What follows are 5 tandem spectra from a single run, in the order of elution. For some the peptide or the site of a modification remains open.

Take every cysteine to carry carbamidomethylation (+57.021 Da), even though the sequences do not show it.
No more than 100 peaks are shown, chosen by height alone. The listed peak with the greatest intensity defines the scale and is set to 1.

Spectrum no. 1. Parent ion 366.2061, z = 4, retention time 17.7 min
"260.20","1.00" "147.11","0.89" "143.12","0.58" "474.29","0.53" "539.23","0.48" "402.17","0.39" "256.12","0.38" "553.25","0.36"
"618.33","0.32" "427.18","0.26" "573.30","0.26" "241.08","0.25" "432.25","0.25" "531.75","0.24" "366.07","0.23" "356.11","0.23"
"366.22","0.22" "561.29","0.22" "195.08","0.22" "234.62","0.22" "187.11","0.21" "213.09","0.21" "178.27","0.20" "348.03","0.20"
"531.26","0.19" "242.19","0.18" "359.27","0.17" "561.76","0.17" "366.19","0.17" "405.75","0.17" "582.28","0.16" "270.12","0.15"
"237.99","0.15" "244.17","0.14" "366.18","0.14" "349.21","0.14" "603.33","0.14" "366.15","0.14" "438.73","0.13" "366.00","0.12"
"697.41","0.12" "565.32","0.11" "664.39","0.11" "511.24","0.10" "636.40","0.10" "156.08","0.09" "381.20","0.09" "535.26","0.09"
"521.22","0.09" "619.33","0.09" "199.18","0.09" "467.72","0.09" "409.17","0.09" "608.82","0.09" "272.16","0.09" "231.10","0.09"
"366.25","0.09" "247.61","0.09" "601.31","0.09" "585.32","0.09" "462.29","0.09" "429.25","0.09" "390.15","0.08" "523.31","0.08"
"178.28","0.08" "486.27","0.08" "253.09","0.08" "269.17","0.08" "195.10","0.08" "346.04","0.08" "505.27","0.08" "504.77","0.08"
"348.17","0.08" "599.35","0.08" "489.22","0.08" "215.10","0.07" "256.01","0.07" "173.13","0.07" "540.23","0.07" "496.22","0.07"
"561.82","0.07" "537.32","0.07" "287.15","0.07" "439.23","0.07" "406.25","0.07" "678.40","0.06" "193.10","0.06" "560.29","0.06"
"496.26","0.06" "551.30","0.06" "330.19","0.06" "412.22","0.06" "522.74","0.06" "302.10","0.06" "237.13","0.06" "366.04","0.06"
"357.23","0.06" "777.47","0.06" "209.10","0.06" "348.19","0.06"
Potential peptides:
  [Carbamyl]-SRDHLISRHAVK | moderate
Neutral mass: 1460.795 Da
Fragment annotation: [(147.11, "y1"), (697.41, "y6"), (349.21, "y6^2+"), (405.75, "y7^2+"), (462.29, "y8^2+"), (287.15, "b2"), (402.17, "b3"), (539.23, "b4"), (270.12, "b4^2+"), (504.77, "b8^2+"), (573.30, "b9^2+"), (608.82, "b10^2+"), (521.22, "b4-H2O"), (496.26, "b8-NH3^2+"), (511.24, "a4"), (357.23, "int. ISR"), (366.18, "int. DHL"), (381.20, "int. SRH"), (406.25, "y7^2+ iso1"), (505.27, "b8^2+ iso1")]

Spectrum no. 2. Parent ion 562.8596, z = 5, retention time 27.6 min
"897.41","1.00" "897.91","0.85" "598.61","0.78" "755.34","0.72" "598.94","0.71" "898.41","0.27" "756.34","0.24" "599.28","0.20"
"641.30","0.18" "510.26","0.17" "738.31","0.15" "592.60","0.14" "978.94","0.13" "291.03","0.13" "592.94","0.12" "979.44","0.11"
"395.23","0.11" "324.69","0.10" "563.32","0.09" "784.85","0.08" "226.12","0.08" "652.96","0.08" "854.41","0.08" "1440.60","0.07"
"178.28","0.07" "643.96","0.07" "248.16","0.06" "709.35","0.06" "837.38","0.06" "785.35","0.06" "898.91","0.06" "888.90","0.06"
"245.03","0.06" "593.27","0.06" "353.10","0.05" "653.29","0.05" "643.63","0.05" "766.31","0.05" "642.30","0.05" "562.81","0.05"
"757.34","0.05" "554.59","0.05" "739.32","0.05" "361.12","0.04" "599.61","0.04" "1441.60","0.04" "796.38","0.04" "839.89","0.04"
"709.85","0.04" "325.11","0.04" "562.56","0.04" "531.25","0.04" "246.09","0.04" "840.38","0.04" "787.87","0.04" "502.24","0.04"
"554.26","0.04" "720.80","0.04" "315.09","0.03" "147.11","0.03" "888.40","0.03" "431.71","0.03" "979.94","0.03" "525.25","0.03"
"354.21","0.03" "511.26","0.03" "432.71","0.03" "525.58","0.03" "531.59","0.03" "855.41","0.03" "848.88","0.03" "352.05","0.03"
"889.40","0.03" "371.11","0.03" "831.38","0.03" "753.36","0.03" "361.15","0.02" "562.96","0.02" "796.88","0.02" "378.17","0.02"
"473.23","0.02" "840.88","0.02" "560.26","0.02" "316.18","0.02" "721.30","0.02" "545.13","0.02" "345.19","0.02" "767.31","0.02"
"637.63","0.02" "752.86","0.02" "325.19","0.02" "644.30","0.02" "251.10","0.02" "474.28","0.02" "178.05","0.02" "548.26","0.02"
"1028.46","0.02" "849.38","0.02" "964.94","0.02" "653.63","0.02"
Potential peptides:
  PQKPTHEQREADSSSDYVNMDFTK | very high
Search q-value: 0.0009 | Protein's organism: Homo sapiens | Neutral mass: 2809.262 Da | Order not shown by the fragments: P1-Q2, P4-H6, E7-D12
Fragment annotation: [(147.11, "y1"), (248.16, "y2"), (395.23, "y3"), (510.26, "y4"), (641.30, "y5"), (755.34, "y6"), (378.17, "y6^2+"), (854.41, "y7"), (226.12, "b2"), (354.21, "b3"), (345.19, "b6^2+"), (709.35, "b12^2+"), (473.23, "b12^3+"), (752.86, "b13^2+"), (502.24, "b13^3+"), (796.38, "b14^2+"), (531.25, "b14^3+"), (839.89, "b15^2+"), (560.26, "b15^3+"), (897.41, "b16^2+"), (598.61, "b16^3+"), (978.94, "b17^2+"), (652.96, "b17^3+"), (1028.46, "b18^2+"), (738.31, "y6-NH3"), (837.38, "y7-NH3"), (831.38, "b15-NH3^2+"), (888.40, "b16-H2O^2+"), (888.90, "b16-NH3^2+"), (246.09, "int. NM"), (361.12, "int. NMD"), (593.27, "int. PTHEQ"), (511.26, "y4 iso1"), (531.59, "b14^3+ iso1"), (598.94, "b16^3+ iso1"), (599.28, "b16^3+ iso2"), (599.61, "b16^3+ iso3"), (642.30, "y5 iso1"), (653.29, "b17^3+ iso1"), (653.63, "b17^3+ iso2"), (709.85, "b12^2+ iso1"), (739.32, "y6-NH3 iso1"), (753.36, "b13^2+ iso1"), (756.34, "y6 iso1"), (757.34, "y6 iso2"), (796.88, "b14^2+ iso1"), (840.38, "b15^2+ iso1"), (840.88, "b15^2+ iso2"), (855.41, "y7 iso1"), (889.40, "b16-NH3^2+ iso1"), (897.91, "b16^2+ iso1"), (898.41, "b16^2+ iso2"), (898.91, "b16^2+ iso3"), (979.44, "b17^2+ iso1"), (979.94, "b17^2+ iso2")]

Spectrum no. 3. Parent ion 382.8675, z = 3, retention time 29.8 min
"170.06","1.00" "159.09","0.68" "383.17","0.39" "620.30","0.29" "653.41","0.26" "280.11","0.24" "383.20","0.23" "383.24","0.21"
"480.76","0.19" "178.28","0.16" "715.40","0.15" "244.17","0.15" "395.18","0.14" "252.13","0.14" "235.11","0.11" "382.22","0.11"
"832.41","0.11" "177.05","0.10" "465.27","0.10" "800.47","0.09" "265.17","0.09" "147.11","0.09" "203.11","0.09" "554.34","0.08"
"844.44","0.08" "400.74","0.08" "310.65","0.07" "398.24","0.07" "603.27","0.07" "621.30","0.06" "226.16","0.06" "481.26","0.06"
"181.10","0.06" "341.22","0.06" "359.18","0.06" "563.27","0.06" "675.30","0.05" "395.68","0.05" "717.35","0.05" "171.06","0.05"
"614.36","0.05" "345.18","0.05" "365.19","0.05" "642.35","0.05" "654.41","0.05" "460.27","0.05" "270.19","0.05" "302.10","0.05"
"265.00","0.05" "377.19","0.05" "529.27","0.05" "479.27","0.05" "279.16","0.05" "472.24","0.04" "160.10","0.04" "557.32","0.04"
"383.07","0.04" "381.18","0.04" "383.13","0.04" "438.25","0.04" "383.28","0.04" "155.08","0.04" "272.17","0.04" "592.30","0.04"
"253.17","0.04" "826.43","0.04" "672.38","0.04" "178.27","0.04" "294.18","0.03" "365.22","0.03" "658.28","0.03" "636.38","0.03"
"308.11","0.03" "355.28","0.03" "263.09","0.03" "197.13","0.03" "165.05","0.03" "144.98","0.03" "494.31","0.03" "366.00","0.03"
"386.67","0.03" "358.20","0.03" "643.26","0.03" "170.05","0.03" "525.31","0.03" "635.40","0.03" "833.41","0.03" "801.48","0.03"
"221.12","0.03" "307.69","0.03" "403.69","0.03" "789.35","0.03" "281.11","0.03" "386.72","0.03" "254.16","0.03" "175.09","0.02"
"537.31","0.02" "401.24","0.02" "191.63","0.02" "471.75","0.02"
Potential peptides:
  WCFVRGPPK | very high
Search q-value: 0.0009 | Neutral mass: 1145.581 Da | Cleavage: one end was not made by the enzyme | Order not shown by the fragments: none
Fragment annotation: [(147.11, "y1"), (244.17, "y2"), (341.22, "y3"), (398.24, "y4"), (554.34, "y5"), (653.41, "y6"), (800.47, "y7"), (400.74, "y7^2+"), (480.76, "y8^2+"), (403.69, "b6^2+"), (226.16, "y2-H2O"), (537.31, "y5-NH3"), (636.38, "y6-NH3"), (472.24, "y8-NH3^2+"), (789.35, "b6-NH3"), (395.18, "b6-NH3^2+"), (377.19, "p-NH3^3+"), (252.13, "int. GPP"), (460.27, "int. FVRG"), (563.27, "int. CFVR"), (159.09, "immonium W"), (160.10, "immonium W iso1"), (395.68, "b6-NH3^2+ iso1"), (401.24, "y7^2+ iso1"), (481.26, "y8^2+ iso1"), (654.41, "y6 iso1"), (801.48, "y7 iso1")]

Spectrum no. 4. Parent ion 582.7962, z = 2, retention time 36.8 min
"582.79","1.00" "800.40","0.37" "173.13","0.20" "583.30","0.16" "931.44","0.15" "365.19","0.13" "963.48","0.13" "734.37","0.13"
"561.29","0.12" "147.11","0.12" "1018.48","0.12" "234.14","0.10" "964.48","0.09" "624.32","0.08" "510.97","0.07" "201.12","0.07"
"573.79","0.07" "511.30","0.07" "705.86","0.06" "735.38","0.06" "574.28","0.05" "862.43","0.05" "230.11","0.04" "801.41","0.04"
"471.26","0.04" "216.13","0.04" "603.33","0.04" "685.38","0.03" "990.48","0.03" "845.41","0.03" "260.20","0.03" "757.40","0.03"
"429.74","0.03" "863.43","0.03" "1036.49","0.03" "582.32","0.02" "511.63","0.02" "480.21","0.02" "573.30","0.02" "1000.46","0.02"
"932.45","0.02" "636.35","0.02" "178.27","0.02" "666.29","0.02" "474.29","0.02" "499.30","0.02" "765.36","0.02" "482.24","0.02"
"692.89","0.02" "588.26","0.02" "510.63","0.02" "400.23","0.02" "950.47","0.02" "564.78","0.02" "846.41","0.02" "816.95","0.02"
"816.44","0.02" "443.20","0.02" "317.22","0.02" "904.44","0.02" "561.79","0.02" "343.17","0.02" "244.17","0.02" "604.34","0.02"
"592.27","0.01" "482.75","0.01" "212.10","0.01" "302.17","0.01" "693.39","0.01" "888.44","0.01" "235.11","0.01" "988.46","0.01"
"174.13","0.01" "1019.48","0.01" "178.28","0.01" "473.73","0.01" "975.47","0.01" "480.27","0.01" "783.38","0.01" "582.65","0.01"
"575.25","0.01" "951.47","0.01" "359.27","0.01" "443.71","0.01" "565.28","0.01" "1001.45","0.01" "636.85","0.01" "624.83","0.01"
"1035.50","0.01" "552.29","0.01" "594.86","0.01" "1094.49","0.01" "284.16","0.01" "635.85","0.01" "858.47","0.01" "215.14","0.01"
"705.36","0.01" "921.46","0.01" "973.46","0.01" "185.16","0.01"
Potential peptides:
  [Carbamyl]-SIRVWDMSK | high
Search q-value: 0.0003 | Neutral mass: 1163.578 Da | Order not shown by the fragments: S1-I2
Fragment annotation: [(147.11, "y1"), (234.14, "y2"), (365.19, "y3"), (480.21, "y4"), (666.29, "y5"), (765.36, "y6"), (921.46, "y7"), (400.23, "b3"), (499.30, "b4"), (685.38, "b5"), (800.40, "b6"), (931.44, "b7"), (1018.48, "b8"), (904.44, "y7-NH3"), (783.38, "b6-NH3"), (1000.46, "b8-H2O"), (1001.45, "b8-NH3"), (216.13, "a2"), (990.48, "a8"), (573.79, "p-H2O^2+"), (574.28, "p-NH3^2+"), (582.79, "p^2+"), (583.30, "p^2+ iso1"), (801.41, "b6 iso1"), (932.45, "b7 iso1"), (1019.48, "b8 iso1")]

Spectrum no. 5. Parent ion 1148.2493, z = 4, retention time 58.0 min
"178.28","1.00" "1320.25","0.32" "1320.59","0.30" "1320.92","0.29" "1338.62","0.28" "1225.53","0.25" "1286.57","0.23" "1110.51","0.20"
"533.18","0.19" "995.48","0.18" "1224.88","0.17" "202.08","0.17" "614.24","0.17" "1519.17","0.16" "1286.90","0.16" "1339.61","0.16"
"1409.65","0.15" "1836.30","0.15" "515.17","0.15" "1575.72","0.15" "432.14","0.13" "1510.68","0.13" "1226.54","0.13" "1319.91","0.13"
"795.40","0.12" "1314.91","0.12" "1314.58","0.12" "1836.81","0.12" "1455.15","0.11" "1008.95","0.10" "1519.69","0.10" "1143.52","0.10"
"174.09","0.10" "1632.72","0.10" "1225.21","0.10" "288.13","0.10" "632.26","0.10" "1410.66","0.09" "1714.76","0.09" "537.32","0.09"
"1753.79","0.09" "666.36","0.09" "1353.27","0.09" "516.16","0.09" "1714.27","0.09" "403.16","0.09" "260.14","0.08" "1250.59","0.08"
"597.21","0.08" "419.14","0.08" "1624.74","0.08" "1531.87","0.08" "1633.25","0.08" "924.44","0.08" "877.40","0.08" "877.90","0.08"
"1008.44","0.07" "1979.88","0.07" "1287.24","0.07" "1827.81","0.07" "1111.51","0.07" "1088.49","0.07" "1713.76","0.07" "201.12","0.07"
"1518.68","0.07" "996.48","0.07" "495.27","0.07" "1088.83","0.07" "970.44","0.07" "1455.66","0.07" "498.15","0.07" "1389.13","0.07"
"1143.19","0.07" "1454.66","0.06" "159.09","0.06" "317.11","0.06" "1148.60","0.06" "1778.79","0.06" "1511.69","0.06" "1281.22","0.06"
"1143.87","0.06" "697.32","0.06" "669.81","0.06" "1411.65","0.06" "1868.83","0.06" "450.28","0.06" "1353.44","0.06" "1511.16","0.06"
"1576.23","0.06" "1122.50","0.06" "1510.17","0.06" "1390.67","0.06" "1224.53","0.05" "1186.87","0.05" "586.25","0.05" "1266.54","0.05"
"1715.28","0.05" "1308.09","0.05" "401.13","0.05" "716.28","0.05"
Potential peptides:
  NSDDTVTWDEYNIQMYDR[Deamidated]VIDFDENTALDDAEEESFRK | moderate
Neutral mass: 4588.968 Da
Fragment annotation: [(450.28, "y3"), (537.32, "y4"), (666.36, "y5"), (795.40, "y6"), (924.44, "y7"), (995.48, "y8"), (1110.51, "y9"), (1225.53, "y10"), (1338.62, "y11"), (669.81, "y11^2+"), (1409.65, "y12"), (1510.68, "y13"), (1624.74, "y14"), (1753.79, "y15"), (877.40, "y15^2+"), (1868.83, "y16"), (1008.44, "y17^2+"), (1122.50, "y19^2+"), (1250.59, "y21^2+"), (1308.09, "y22^2+"), (970.44, "y24^3+"), (1519.17, "y25^2+"), (1575.72, "y26^2+"), (1632.72, "y27^2+"), (1143.19, "y28^3+"), (1778.79, "y29^2+"), (1836.30, "y30^2+"), (1224.53, "y30^3+"), (1286.57, "y31^3+"), (1979.88, "y32^2+"), (1353.27, "y33^3+"), (202.08, "b2"), (317.11, "b3"), (432.14, "b4"), (533.18, "b5"), (632.26, "b6"), (1510.17, "y25-H2O^2+"), (1827.81, "y30-NH3^2+"), (515.17, "b5-H2O"), (516.16, "b5-NH3"), (614.24, "b6-H2O"), (716.28, "b7-NH3"), (174.09, "a2"), (201.12, "int. TV"), (260.14, "int. TW-CO"), (288.13, "int. TW"), (403.16, "int. TWD"), (419.14, "int. SDDT"), (159.09, "immonium W"), (877.90, "y15^2+ iso1"), (996.48, "y8 iso1"), (1008.95, "y17^2+ iso1"), (1111.51, "y9 iso1"), (1143.52, "y28^3+ iso1"), (1226.54, "y10 iso1"), (1286.90, "y31^3+ iso1"), (1287.24, "y31^3+ iso2"), (1339.61, "y11 iso1"), (1410.66, "y12 iso1"), (1411.65, "y12 iso2"), (1511.69, "y13 iso1"), (1519.69, "y25^2+ iso1"), (1836.81, "y30^2+ iso1")]

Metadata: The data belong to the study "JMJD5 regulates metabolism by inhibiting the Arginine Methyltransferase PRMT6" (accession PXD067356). Species listed for the study: Homo sapiens and Mus musculus. Experimental condition: genotype: JMJD5 catalytically dead mutant. For digestion, trypsin was used. The instrument was Orbitrap Fusion Lumos, and the fragmentation method was HCD.